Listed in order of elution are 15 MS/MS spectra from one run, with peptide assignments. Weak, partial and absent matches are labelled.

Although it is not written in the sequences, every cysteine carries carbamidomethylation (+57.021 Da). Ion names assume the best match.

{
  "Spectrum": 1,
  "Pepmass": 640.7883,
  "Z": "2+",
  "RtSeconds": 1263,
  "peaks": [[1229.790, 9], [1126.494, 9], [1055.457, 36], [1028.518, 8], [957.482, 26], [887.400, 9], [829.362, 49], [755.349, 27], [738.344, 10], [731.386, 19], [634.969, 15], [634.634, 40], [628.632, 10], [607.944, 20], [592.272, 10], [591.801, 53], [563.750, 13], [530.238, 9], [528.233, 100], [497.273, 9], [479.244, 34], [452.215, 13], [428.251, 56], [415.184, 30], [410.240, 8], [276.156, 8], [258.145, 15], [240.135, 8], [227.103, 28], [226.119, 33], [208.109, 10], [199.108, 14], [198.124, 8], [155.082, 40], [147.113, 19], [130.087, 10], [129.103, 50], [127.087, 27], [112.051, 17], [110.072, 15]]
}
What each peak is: 110.07 [immonium H] | 127.09 [a2] | 129.10 [y1-H2O] | 130.09 [y1-NH3] | 147.11 [y1] | 155.08 [b2] | 198.12 [a3] | 199.11 [int. PE-CO] | 208.11 [b3-H2O] | 226.12 [b3] | 227.10 [int. PE] | 410.24 [y4-H2O] | 415.18 [y7^2] | 428.25 [y4] | 452.22 [b5] | 479.24 [y9-H3PO4^2] | 497.27 [y5-H3PO4] | 528.23 [y9^2] | 563.75 [y10^2] | 591.80 [precursor-H3PO4^2] | 731.39 [y7-H3PO4] | 755.35 [b8-H3PO4] | 829.36 [y7] | 957.48 [y9-H3PO4] | 1028.52 [y10-H3PO4] | 1055.46 [y9] | 1126.49 [y10]
Putative peptide: GPAPEPHS(+79.97)PPSK (confidence 0.99)
Modified residues: phosphorylation on S8
Calculated monoisotopic mass: 1279.5598 Da
Mass error: +1.7 ppm

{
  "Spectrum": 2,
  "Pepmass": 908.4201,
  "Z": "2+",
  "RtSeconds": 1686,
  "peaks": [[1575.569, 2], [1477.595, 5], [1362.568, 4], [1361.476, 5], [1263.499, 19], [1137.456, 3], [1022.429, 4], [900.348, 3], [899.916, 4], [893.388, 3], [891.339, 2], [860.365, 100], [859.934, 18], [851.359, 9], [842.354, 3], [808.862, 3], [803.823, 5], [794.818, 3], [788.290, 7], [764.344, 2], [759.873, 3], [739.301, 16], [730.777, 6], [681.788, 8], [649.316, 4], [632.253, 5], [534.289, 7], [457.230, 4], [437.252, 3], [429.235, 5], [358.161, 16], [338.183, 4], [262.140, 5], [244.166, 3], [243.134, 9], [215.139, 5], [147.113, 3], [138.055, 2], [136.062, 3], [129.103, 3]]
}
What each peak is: none made
Putative peptide: unassigned

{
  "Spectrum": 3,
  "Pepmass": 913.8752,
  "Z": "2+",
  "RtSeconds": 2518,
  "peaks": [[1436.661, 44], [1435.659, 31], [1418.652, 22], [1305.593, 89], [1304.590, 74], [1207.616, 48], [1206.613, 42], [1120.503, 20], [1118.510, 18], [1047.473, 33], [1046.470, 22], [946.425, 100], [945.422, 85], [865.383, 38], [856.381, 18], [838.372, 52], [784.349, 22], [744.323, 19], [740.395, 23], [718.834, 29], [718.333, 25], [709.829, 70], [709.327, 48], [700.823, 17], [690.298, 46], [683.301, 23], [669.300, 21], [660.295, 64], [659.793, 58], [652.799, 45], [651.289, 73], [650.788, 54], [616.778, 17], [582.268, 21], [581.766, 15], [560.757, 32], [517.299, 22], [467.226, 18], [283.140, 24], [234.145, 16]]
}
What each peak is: 683.30 [b8-H3PO4] | 690.30 [y7] | 744.32 [y8-NH3] | 784.35 [b9-H3PO4] | 945.42 [y10] | 946.43 [y10+i] | 1046.47 [y11]
Putative peptide: IEGS(+79.97)N(+0.98)GAATPSAPCGSGGR (confidence 0.60)

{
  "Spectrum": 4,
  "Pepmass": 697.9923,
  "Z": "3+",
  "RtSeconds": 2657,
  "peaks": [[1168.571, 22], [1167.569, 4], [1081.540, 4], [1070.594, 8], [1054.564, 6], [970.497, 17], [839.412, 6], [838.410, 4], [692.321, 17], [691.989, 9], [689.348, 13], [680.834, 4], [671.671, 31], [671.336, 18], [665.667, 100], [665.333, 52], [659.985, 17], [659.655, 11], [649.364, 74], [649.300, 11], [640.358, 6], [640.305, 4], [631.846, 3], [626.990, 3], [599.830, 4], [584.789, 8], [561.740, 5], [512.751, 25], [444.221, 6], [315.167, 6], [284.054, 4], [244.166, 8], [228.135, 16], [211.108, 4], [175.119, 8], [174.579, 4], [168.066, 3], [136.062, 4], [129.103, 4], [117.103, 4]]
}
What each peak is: 175.12 [y1] | 512.75 [b9-H3PO4^2] | 561.74 [b9^2] | 665.33 [precursor-H3PO4^3] | 665.67 [precursor-H3PO4^3+i] | 691.99 [precursor-H2O^3] | 692.32 [precursor-NH3^3] | 970.50 [y8]
Putative peptide: DRN(+0.98)GNQLRS(+79.97)PQEEALQR (confidence 0.50) / DRNGN(+0.98)QLRS(+79.97)PQEEALQR (confidence 0.05)

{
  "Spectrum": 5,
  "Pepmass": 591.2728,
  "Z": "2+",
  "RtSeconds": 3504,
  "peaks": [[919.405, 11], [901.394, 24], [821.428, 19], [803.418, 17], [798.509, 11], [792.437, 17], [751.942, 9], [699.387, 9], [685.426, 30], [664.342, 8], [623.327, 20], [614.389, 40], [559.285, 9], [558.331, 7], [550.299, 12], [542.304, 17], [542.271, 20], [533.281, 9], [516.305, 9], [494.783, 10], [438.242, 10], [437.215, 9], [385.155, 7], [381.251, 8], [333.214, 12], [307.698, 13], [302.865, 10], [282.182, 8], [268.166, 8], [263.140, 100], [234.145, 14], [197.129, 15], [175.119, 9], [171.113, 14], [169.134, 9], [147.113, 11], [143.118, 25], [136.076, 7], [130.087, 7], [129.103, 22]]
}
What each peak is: 263.14 [y2] | 623.33 [b6-H3PO4] | 821.43 [b8-H3PO4] | 901.39 [b8-H2O] | 919.41 [b8]
Putative peptide: TRPAS(+79.97)QPTPF (confidence 0.40) / T(+79.97)RPASQPTPF (confidence 0.15) / TRPASQPT(+79.97)PF (confidence 0.05)
Positional isomers that this scan does not fully resolve.

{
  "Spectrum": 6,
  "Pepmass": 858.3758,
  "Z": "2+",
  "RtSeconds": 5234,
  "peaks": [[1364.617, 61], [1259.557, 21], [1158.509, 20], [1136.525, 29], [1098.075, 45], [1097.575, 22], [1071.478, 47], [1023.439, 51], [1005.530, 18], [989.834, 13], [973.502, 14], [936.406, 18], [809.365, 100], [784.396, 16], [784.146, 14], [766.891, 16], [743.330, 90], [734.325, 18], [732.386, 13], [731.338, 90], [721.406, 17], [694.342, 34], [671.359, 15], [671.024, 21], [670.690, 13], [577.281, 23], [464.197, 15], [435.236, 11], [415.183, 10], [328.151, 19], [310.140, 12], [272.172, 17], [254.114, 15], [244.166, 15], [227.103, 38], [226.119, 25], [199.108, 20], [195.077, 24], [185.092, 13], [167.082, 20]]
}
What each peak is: 244.17 [y2] | 310.14 [b3-H2O] | 328.15 [b3] | 415.18 [int. PETS] | 694.34 [y13-H3PO4^2] | 734.33 [y13-H2O^2] | 743.33 [y13^2] | 973.50 [y9-H3PO4] | 1071.48 [b10] | 1158.51 [b11] | 1259.56 [y11]
Putative peptide: ETPETSPESLSFS(+79.97)PK (confidence 0.80) / ETPETSPESLS(+79.97)FSPK (confidence 0.15)
Positional isomers that this scan does not fully resolve.

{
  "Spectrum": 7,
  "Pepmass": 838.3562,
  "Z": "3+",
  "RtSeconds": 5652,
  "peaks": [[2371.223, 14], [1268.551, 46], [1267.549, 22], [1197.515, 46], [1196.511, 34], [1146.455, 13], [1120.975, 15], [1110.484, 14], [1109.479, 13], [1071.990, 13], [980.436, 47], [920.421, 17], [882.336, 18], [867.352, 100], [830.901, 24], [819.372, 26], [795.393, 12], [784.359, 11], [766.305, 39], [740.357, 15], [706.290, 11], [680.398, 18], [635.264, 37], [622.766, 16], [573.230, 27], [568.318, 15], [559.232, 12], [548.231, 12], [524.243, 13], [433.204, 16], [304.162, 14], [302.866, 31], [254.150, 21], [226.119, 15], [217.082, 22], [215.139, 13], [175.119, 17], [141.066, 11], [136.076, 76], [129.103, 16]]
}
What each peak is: 136.08 [immonium Y] | 175.12 [y1] | 215.14 [int. IT] | 217.08 [int. SE] | 304.16 [y2] | 433.20 [y3] | 524.24 [b10-H3PO4^2] | 548.23 [y4] | 573.23 [b10^2] | 622.77 [b11^2] | 635.26 [y5] | 766.31 [y6] | 867.35 [y7] | 980.44 [y8] | 1109.48 [y9] | 1110.48 [y9+i] | 1196.51 [y10] | 1197.52 [y10+i] | 1267.55 [y11] | 1268.55 [y11+i]
Putative peptide: QTS(+79.97)KGEDVGYVASEITMSDEER isolated at M+2 (confidence 0.50) / QT(+79.97)SKGEDVGYVASEITMSDEER isolated at M+2 (confidence 0.30) / QTSKGEDVGY(+79.97)VASEITMSDEER isolated at M+2 (confidence 0.05)
Positional isomers that this scan does not fully resolve.

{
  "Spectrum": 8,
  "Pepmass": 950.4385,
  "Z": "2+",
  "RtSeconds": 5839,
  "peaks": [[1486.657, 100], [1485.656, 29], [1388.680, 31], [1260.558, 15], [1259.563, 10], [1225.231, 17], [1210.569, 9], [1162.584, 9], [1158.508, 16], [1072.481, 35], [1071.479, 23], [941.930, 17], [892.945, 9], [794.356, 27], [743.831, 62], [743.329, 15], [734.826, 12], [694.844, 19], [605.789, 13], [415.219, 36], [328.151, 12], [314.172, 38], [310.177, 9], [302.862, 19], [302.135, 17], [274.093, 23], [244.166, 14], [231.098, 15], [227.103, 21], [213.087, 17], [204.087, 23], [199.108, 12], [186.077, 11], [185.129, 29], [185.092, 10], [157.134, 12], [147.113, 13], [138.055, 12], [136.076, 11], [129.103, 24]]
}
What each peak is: 129.10 [y1-H2O] | 147.11 [y1] | 157.13 [a2] | 185.13 [b2] | 244.17 [y2] | 302.14 [int. AET] | 314.17 [b3] | 328.15 [int. ETP] | 415.22 [b4] | 743.33 [y13^2] | 941.93 [precursor-NH3^2] | 1071.48 [y9] | 1158.51 [y10] | 1259.56 [y11] | 1260.56 [y11+i] | 1485.66 [y13]
Putative peptide: LAETPETSPESLSFS(+79.97)PK (confidence 0.70) / LAETPETSPESLS(+79.97)FSPK (confidence 0.20) / LAETPETSPES(+79.97)LSFSPK (confidence 0.05)
Positional isomers that this scan does not fully resolve.

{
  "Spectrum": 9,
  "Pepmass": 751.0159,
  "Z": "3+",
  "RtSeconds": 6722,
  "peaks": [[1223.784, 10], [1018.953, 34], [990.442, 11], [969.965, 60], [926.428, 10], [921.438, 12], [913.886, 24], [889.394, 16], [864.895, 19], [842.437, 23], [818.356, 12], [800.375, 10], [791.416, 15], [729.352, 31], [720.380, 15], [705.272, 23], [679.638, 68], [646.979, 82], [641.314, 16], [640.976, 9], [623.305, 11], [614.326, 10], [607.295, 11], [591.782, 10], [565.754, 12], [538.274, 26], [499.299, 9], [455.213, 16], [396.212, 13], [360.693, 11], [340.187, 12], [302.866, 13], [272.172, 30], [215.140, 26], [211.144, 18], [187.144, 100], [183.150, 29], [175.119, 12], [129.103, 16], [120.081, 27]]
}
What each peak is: 120.08 [immonium F] | 175.12 [y1] | 183.15 [int. LP-CO] | 187.14 [a2] | 211.14 [int. LP] | 215.14 [b2] | 340.19 [int. PLE] | 360.69 [y6-H3PO4^2] | 396.21 [y7-H3PO4^2] | 455.21 [int. PLED] | 538.27 [y4] | 607.30 [y5-H3PO4] | 641.31 [int. PLEDSV] | 679.64 [y18^3] | 705.27 [y5] | 720.38 [y6-H3PO4] | 791.42 [y7-H3PO4] | 800.38 [y15-H3PO4^2] | 818.36 [y6] | 864.90 [y16-H3PO4^2] | 889.39 [y7] | 913.89 [y16^2] | 921.44 [y17-H3PO4^2] | 969.97 [y18-H3PO4^2] | 1018.95 [y18^2]
Putative peptide: TLPLEDSVFSDSAAIS(+79.97)PEHR (confidence 0.90)
Modified residues: phosphorylation on S16
Calculated monoisotopic mass: 2250.0206 Da
Mass error: +2.4 ppm

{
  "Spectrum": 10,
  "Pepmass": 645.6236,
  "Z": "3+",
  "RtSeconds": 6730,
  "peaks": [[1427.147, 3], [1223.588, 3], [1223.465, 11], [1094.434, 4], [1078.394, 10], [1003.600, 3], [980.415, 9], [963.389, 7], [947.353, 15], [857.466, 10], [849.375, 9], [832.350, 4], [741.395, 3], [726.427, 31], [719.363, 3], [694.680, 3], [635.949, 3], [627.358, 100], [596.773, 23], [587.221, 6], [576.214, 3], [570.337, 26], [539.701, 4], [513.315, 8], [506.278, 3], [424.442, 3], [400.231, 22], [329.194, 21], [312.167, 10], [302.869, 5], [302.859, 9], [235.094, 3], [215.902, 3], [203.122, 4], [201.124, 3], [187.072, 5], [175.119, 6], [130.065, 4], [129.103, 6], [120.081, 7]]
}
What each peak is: 175.12 [y1] | 187.07 [int. GE] | 312.17 [y3-NH3] | 329.19 [y3] | 400.23 [y4] | 506.28 [b4] | 513.32 [y5] | 570.34 [y6] | 627.36 [y7] | 726.43 [y8] | 857.47 [y9]
Putative peptide: RSYVS(+79.97)SGEMMVGGLAPGR isolated at M+1 (confidence 0.50) / RSYVSS(+79.97)GEMMVGGLAPGR isolated at M+1 (confidence 0.35)
Positional isomers that this scan does not fully resolve.

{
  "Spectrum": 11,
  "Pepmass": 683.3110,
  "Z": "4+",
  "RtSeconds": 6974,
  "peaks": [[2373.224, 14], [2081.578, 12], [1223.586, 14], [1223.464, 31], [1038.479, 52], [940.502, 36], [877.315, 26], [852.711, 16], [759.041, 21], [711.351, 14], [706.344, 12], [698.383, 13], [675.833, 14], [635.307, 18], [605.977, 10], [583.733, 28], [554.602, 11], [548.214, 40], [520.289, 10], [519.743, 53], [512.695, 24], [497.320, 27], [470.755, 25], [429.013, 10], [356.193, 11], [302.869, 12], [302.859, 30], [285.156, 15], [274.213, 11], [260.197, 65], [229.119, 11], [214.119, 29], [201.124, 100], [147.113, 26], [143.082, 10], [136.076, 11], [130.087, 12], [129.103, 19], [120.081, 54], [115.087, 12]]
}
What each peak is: 115.09 [int. AA-CO] | 120.08 [immonium F] | 129.10 [y1-H2O] | 130.09 [y1-NH3] | 136.08 [immonium Y] | 143.08 [int. AA] | 147.11 [y1] | 214.12 [int. AAA] | 285.16 [int. AAAA] | 470.76 [y9-H3PO4^2] | 497.32 [y4] | 512.70 [b9^2] | 519.74 [y9^2] | 520.29 [y10-H3PO4^2] | 548.21 [b10^2] | 583.73 [b11^2] | 675.83 [y13^2] | 711.35 [y14^2] | 877.32 [b8] | 940.50 [y9-H3PO4] | 1038.48 [y9]
Putative peptide: SHSFDMGDFAAAAAGGVVPGGYS(+79.97)PPRK isolated at M+1 (confidence 0.90)
Modified residues: phosphorylation on S23
Calculated monoisotopic mass: 2728.2105 Da

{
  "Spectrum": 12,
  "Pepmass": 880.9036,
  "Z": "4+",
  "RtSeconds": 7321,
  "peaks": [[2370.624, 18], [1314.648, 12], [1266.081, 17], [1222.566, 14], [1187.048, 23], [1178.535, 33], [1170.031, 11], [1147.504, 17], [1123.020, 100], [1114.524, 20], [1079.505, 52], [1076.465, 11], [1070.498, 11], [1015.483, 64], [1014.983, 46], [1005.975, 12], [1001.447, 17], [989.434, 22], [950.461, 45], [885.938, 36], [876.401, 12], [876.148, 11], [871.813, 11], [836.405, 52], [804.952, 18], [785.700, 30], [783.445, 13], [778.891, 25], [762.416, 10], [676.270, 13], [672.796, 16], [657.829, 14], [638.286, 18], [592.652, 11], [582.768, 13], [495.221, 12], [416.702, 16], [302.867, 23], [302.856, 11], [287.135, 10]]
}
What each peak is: 287.14 [int. SAQ] | 495.22 [b9^2] | 638.29 [b12^2] | 657.83 [y11^2] | 672.80 [b13-H2O^2] | 676.27 [b6] | 762.42 [b8-H3PO4] | 778.89 [y13^2] | 836.41 [y14^2] | 876.15 [precursor-H2O^4] | 876.40 [precursor-NH3^4] | 885.94 [y15^2] | 950.46 [y16^2] | 989.43 [b9] | 1001.45 [y8] | 1005.98 [y17-H2O^2] | 1014.98 [y17^2] | 1015.48 [y17^2+i] | 1070.50 [y18-H2O^2] | 1076.47 [b10] | 1079.51 [y18^2] | 1114.52 [y9] | 1123.02 [y19^2] | 1147.50 [b11] | 1178.54 [y20-NH3^2] | 1187.05 [y20^2] | 1222.57 [y21^2] | 1266.08 [y22^2] | 1314.65 [y11]
Putative peptide: APKS(+79.97)PDALESAQSEEEVDELSLIDHNEIMSR isolated at M+1 (confidence 0.99)
Modified residues: phosphorylation on S4
Calculated monoisotopic mass: 3518.5760 Da

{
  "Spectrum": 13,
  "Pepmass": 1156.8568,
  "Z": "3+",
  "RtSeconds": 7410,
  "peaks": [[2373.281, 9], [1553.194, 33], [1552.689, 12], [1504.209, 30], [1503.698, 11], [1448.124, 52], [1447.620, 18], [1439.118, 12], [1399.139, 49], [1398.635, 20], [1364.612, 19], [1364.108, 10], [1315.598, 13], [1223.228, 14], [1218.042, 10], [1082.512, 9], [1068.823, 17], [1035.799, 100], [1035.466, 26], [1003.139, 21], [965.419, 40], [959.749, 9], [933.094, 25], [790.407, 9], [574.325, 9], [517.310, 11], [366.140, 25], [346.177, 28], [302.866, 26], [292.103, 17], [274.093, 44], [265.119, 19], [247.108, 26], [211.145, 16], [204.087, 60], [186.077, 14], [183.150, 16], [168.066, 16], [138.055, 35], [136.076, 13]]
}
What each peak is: 136.08 [immonium Y] | 247.11 [b2-H2O] | 265.12 [b2] | 346.18 [b3-H2O] | 517.31 [y4] | 574.33 [b5] | 790.41 [y7] | 1035.47 [y28^3] | 1035.80 [y28^3+i] | 1082.51 [y9] | 1315.60 [y24^2] | 1364.61 [b12] | 1398.64 [y26-H3PO4^2] | 1399.14 [y26-H3PO4^2+i] | 1439.12 [y26-NH3^2] | 1447.62 [y26^2] | 1448.12 [y26^2+i] | 1503.70 [y28-H3PO4^2] | 1504.21 [y28-H3PO4^2+i] | 1552.69 [y28^2] | 1553.19 [y28^2+i]
Putative peptide: YTVPLPS(+79.97)PVQDSENLSGESGTFYEGTDDKVR isolated at M+1 (confidence 0.65) / YTVPLPSPVQDSENLSGES(+79.97)GTFYEGTDDKVR isolated at M+1 (confidence 0.10) / YTVPLPSPVQDSENLS(+79.97)GESGTFYEGTDDKVR isolated at M+1 (confidence 0.05) / YTVPLPSPVQDSENLSGESGT(+79.97)FYEGTDDKVR isolated at M+1 (confidence 0.05)
Positional isomers that this scan does not fully resolve.

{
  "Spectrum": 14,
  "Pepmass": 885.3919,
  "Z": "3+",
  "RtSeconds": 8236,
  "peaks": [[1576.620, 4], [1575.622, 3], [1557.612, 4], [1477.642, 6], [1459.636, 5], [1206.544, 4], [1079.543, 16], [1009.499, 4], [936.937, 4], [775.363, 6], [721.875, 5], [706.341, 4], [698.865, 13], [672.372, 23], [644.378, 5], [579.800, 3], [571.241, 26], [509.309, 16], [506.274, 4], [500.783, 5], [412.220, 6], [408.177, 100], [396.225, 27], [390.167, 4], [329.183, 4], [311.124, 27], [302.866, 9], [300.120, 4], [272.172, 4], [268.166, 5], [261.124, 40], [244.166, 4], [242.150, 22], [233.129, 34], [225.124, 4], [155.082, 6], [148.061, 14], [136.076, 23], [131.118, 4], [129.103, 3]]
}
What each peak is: 136.08 [immonium Y] | 148.06 [y1] | 155.08 [int. PG] | 225.12 [b2-NH3] | 233.13 [int. YP-CO] | 242.15 [b2] | 261.12 [int. YP] | 268.17 [int. PGL] | 311.12 [y2] | 329.18 [b3] | 390.17 [y3-H2O] | 396.23 [int. PGLQ] | 408.18 [y3] | 412.22 [b4-H2O] | 509.31 [int. PGLQI] | 571.24 [y4] | 672.37 [int. PGLQIY] | 706.34 [b6] | 775.36 [b7-H3PO4] | 1079.54 [y9] | 1477.64 [b15-H3PO4] | 1557.61 [b15-H2O] | 1575.62 [b15] | 1576.62 [b15+i]
Putative peptide: LQSTEFS(+79.97)PSGSETGSPGLQIYPYE (confidence 0.60) / LQSTEFSPSGS(+79.97)ETGSPGLQIYPYE (confidence 0.10) / LQSTEFSPS(+79.97)GSETGSPGLQIYPYE (confidence 0.05) / LQSTEFSPSGSETGS(+79.97)PGLQIYPYE (confidence 0.05)
Positional isomers that this scan does not fully resolve.

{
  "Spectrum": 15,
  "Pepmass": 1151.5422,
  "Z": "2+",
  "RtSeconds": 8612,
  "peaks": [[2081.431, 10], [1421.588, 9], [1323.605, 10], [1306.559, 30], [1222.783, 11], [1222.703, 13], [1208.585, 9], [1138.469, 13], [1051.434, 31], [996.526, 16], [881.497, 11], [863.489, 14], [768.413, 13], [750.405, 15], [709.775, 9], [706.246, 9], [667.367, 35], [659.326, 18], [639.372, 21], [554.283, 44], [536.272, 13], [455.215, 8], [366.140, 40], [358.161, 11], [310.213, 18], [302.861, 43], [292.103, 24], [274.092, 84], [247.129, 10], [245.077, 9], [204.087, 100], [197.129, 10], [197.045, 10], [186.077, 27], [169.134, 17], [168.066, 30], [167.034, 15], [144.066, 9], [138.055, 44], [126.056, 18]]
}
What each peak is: 245.08 [b2] | 247.13 [y2] | 310.21 [int. LPV] | 358.16 [b3] | 455.22 [b4] | 536.27 [b5-H2O] | 554.28 [b5] | 639.37 [a6] | 659.33 [y6] | 667.37 [b6] | 706.25 [int. PQS(+79.97)PES] | 750.41 [b7-H2O] | 768.41 [b7] | 863.49 [b8-H2O] | 881.50 [b8] | 996.53 [b9] | 1051.43 [y9] | 1138.47 [y10] | 1208.59 [y12-H3PO4] | 1306.56 [y12] | 1323.61 [y13-H3PO4] | 1421.59 [y13]
Putative peptide: EDLPVITIDPASPQS(+79.97)PESVDL (confidence 0.95)
Modified residues: phosphorylation on S15
Calculated monoisotopic mass: 2301.0665 Da
Mass error: +1.5 ppm

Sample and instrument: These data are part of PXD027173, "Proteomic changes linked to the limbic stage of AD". The biological material was derived from Homo sapiens. The sample: material: brain tissue, entorhinal cortex; clinical group: Alzheimer's disease (Braak stage III-IV); extract: Fe(III)-IMAC phosphopeptide enrichment. Proteins were proteolysed with trypsin. Acquisition details: instrument Q Exactive HF, fragmentation HCD.